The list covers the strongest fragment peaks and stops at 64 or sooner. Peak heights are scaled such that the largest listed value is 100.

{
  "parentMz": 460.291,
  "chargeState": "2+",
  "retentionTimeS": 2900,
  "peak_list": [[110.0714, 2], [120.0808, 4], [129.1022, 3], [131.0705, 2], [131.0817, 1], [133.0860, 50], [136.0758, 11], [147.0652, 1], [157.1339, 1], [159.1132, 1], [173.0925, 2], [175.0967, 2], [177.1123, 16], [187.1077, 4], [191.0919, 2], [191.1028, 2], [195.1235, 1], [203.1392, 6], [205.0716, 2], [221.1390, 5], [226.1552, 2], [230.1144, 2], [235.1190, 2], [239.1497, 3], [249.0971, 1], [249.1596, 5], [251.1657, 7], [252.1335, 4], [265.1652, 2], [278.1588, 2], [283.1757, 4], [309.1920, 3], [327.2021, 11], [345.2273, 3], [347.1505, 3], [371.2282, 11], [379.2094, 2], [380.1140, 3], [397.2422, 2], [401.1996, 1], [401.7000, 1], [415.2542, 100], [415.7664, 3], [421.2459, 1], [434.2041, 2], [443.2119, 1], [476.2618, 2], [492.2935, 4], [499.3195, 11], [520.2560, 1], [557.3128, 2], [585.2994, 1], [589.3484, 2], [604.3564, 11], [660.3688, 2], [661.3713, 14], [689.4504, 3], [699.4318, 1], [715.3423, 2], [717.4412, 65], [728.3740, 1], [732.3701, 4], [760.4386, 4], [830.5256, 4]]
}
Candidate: KPHGIAIIA (90%)
Modifications: none
Elemental formula: C43H74N12O10
Calculated monoisotopic mass: 918.5651 Da
Matched intensity: 23%
Protein: Carbonic anhydrase-related protein (CA8, P35219)
Location: 159-167
Species: Homo sapiens
Measured neutral mass: 918.567 Da
Annotated peaks: 110.0714 = immonium H; 203.1392 = y2; 226.1552 = b2; 379.2094 = int(HGIA); 415.7664 = b8 2+; 476.2618 = int(PHGIA); 589.3484 = int(PHGIAI); 604.3564 = b6; 689.4504 = a7; 699.4318 = b7-H2O; 717.4412 = b7; 830.5256 = b8

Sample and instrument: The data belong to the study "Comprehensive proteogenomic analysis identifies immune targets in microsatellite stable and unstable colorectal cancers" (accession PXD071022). Sample from Homo sapiens. Recorded for this sample: material: primary tumor tissue (colon); clinical group: colorectal adenocarcinoma; extract: HLA class I peptides (W6/32 immunoprecipitation). These peptides were analyzed without prior protease digestion. These spectra were measured on Orbitrap Ascend.